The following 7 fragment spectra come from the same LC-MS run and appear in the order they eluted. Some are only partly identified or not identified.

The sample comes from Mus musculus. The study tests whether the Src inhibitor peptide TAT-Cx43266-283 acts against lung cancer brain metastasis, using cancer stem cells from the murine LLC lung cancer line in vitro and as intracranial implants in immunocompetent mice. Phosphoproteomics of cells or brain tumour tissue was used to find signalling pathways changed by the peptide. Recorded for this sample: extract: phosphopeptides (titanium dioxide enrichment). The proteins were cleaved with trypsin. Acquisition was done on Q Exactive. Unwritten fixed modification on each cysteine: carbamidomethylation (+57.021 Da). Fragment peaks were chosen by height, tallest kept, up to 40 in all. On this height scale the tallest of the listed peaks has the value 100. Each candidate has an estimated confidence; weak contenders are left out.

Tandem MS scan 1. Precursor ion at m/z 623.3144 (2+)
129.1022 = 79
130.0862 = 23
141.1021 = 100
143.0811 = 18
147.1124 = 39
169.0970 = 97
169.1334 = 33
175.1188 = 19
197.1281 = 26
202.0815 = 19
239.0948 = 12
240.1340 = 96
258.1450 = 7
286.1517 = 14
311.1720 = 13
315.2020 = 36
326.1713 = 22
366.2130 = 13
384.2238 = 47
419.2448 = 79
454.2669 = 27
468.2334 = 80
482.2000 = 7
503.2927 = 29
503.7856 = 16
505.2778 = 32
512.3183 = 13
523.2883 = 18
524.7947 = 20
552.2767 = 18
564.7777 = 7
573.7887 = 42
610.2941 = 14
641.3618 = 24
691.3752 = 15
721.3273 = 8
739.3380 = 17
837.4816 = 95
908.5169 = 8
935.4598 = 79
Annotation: y1-18 (129.1022), y1-17 (130.0862), int AP-28 (141.1021), b2 (143.0811), y1 (147.1124), int AP (169.0970), int PV-28 (169.1334), int PV (197.1281), b3 (240.1340), int EK (258.1450), b4 (311.1720), y3 (315.2020), int PVE (326.1713), y4-98 (384.2238), y8-98^2 (419.2448), int PVEK (454.2669), y8^2 (468.2334), y4 (482.2000), y10-98^2 (503.2927), y5-98 (512.3183), y10^2 (552.2767), y5 (610.2941), y6-98 (641.3618), y6-18 (721.3273), y6 (739.3380), y8-98 (837.4816), y9-98 (908.5169), y8 (935.4598)
What it could be:
1. AAPAPVEKS[+79.9663]PAK (prob. 99%)

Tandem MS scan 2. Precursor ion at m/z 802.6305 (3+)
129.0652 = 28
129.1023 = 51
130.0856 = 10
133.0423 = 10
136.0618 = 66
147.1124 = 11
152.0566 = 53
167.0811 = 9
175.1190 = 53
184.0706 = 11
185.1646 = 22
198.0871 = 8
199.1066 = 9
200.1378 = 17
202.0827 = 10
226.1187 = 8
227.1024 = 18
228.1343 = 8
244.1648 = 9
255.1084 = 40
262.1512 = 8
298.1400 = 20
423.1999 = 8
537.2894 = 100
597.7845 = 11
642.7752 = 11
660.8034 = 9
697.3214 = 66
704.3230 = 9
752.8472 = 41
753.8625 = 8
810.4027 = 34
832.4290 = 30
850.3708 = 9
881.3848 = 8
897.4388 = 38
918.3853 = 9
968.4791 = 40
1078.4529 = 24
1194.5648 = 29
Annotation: b2 (129.0652), immonium C(cam) (133.0423), y1 (175.1190), int PE-28 (199.1066), int PQ (226.1187), int PE (227.1024), b4-98 (255.1084), int PEA (298.1400), b6-98 (423.1999), y4 (537.2894), y10^2 (597.7845), y12-98^2 (660.8034), y5 (697.3214), y6 (810.4027), y7 (897.4388), y8 (968.4791), y10 (1194.5648)
What it could be:
1. AGGS[+79.9663]PAS[+79.9663]YHGS[+79.9663]PEASLCPQHR (prob. 55%)
2. AGGS[+79.9663]PASY[+79.9663]HGS[+79.9663]PEASLCPQHR (prob. 35%)
3. AGGS[+79.9663]PAS[+79.9663]Y[+79.9663]HGSPEASLCPQHR (prob. 5%)

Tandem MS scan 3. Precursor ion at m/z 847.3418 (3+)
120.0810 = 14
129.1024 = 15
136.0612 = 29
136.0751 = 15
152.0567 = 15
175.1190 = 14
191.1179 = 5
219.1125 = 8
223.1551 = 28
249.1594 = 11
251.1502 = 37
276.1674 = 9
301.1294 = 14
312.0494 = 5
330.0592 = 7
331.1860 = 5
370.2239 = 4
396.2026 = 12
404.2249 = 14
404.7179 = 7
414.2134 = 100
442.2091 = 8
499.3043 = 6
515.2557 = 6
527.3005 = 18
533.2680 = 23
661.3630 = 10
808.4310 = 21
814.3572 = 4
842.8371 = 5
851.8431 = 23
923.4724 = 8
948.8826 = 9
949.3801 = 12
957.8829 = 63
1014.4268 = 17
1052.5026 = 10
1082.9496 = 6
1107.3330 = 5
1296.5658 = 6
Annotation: immonium F (120.0810), y1-18 (129.1024), a2 (191.1179), b2 (219.1125), b5-18 (527.3005), p-98^3 (814.3572), y17-98^2 (948.8826), y17-98^2 13C (949.3801)
What it could be:
1. FAVLNDS[+79.9663]DKSDDEASSCN[+0.9840]DQLK isolated at M+1 (prob. 20%)
2. DPYCAWDGHSCS[+79.9663]RFYPTGKR (prob. 5%)
3. FAVLN[+0.9840]DS[+79.9663]DKSDDEASSCNDQLK isolated at M+1 (prob. 5%)
4. FAVLNDS[+79.9663]DKSDDEASSCNDQ[+0.9840]LK isolated at M+1 (prob. 5%)
5. none of these (prob. 65%)

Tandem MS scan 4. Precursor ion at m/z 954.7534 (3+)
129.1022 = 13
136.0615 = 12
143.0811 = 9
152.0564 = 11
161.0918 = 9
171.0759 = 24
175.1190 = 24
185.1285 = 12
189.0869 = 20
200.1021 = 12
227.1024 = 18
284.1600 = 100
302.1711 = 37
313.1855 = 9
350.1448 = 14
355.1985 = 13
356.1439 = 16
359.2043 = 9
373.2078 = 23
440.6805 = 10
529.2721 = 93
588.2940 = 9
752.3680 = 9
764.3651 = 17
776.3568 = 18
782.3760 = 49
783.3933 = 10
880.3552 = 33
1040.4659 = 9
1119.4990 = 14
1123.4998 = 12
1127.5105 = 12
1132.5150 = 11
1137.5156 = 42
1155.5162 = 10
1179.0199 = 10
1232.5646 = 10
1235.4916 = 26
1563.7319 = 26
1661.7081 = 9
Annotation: a2 (161.0918), b2-18 (171.0759), y1 (175.1190), int LA (185.1285), b2 (189.0869), int AQ (200.1021), int PE (227.1024), b3-18 (284.1600), b3 (302.1711), int LAQ (313.1855), int PDH (350.1448), b4-18 (355.1985), int PEE (356.1439), b4 (373.2078), y7^2 (440.6805), y4 (529.2721), b6 (588.2940), y7-98 (782.3760), y7 (880.3552), y20-98^2 (1132.5150), y10-98 (1137.5156), y10 (1235.4916), y14-98 (1563.7319), y14 (1661.7081)
What it could be:
1. STLAQSYTPDHPSELPEEPSS[+79.9663]PQER (prob. 70%)
2. STLAQSYTPDHPSELPEEPS[+79.9663]SPQER (prob. 20%)

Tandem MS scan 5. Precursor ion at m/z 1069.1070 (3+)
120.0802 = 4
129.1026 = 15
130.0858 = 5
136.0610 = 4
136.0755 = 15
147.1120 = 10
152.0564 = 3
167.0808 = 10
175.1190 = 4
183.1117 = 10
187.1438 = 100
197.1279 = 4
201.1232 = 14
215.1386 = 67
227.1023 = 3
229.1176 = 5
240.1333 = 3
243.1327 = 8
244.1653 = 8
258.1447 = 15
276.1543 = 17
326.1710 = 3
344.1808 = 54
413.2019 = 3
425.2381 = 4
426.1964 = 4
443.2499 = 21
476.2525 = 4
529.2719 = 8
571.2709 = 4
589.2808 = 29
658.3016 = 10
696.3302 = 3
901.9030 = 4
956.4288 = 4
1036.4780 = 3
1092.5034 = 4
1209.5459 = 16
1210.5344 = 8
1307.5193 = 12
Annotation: y1-18 (129.1026), y1-17 (130.0858), immonium Y (136.0755), y1 (147.1120), int VT-18 (183.1117), a2 (187.1438), b2-18 (197.1279), int VT (201.1232), b2 (215.1386), int EV (229.1176), int LE (243.1327), y2-18 (258.1447), y2 (276.1543), b3-18 (326.1710), b3 (344.1808), b4-18 (425.2381), b4 (443.2499), y5-18 (571.2709), y5 (589.2808), y6-98 (658.3016), y10-98 (1209.5459), y10 (1307.5193)
What it could be:
1. TLEVVS[+79.9663]PS[+79.9663]QSVTGSAGHTPYYQS[+79.9663]PTDEK (prob. 90%)

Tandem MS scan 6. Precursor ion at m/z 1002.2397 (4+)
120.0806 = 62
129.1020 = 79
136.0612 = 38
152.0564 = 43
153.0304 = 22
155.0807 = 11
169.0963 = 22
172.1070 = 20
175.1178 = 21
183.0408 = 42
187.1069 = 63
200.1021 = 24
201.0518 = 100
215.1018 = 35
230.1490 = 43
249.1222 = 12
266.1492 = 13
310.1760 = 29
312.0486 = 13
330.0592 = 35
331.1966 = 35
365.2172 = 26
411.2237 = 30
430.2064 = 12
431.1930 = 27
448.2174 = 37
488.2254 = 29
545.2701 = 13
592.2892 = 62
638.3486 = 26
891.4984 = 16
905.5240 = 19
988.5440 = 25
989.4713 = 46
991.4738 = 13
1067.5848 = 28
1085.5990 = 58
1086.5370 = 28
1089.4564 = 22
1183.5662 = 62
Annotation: immonium F (120.0806), y1-18 (129.1020), a2 (172.1070), b2 (200.1021), int PPA (266.1492), y3 (331.1966), int PPAV (365.2172), b4-18 (430.2064), b4-17 (431.1930), b4 (448.2174), b5 (545.2701), y11^2 (592.2892), y9-98 (891.4984), y10-98 (988.5440), y9 (989.4713), y11-98 (1085.5990), y11 (1183.5662)
What it could be:
1. QAFTPSSTMMEVFLQEKPPAVATSTAAPPPPSS[+79.9663]PLPSK isolated at M+1 (prob. 45%)
2. QAFTPSSTMMEVFLQEKPPAVATSTAAPPPPS[+79.9663]SPLPSK isolated at M+1 (prob. 15%)
3. none of these (prob. 40%)

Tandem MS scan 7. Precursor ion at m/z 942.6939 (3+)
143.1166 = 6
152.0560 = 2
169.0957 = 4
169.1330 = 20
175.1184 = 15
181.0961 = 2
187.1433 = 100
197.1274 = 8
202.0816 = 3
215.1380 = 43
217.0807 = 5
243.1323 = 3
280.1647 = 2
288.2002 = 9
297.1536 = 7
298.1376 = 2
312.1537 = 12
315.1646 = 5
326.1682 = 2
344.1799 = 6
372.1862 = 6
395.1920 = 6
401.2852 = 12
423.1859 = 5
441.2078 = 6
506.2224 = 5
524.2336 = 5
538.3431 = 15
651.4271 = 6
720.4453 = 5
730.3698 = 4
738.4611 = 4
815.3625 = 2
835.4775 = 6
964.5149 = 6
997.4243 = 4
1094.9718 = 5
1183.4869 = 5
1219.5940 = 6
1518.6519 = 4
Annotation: y1 (175.1184), a2 (187.1433), b2-18 (197.1274), b2 (215.1380), int DT (217.0807), int LE (243.1323), y2 (288.2002), int PVD (312.1537), b3-18 (326.1682), b3 (344.1799), y3 (401.2852), y4 (538.3431), y5 (651.4271), y6-98 (720.4453), y7-98 (835.4775), y8-98 (964.5149)
What it could be:
1. TLEPVDTEEDS[+79.9663]DAS[+79.9663]DEDS[+79.9663]LHLLR (prob. 50%)
2. TLEPVDT[+79.9663]EEDS[+79.9663]DASDEDS[+79.9663]LHLLR (prob. 15%)
3. TLEPVDT[+79.9663]EEDSDAS[+79.9663]DEDS[+79.9663]LHLLR (prob. 15%)
4. none of these (prob. 20%)